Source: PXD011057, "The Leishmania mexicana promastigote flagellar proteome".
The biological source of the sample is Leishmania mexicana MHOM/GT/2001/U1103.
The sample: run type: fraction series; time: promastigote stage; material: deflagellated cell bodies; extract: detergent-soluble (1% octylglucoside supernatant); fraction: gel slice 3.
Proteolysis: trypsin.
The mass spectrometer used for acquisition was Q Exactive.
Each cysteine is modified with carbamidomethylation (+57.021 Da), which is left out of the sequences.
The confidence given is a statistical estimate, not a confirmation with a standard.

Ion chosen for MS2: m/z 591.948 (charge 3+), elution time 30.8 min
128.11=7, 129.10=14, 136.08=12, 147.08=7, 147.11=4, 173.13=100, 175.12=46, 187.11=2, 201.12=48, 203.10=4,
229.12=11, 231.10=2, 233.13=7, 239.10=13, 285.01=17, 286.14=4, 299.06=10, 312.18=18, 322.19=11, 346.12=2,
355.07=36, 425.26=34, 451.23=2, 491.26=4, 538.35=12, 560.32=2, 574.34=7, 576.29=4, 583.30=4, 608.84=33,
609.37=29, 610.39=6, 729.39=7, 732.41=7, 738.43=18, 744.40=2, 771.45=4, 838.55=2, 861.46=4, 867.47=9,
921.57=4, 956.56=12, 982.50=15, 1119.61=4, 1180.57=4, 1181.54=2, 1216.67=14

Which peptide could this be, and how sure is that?
SLVTEDM(+15.99)DEEAILHR [0.99]

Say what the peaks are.
173.13 [a2] | 175.12 [y1] | 201.12 [b2] | 203.10 [int(TE-CO)] | 231.10 [int(TE)] | 312.18 [y2] | 346.12 [int(TED)] | 425.26 [y3] | 538.35 [y4] | 738.43 [y6] | 867.47 [y7] | 982.50 [y8]

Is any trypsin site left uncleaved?
It has none.

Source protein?
Calpain catalytic domain-containing protein (LmxM_30_0440_1, E8NHG6), residues 193 to 207.

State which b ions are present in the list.
b2.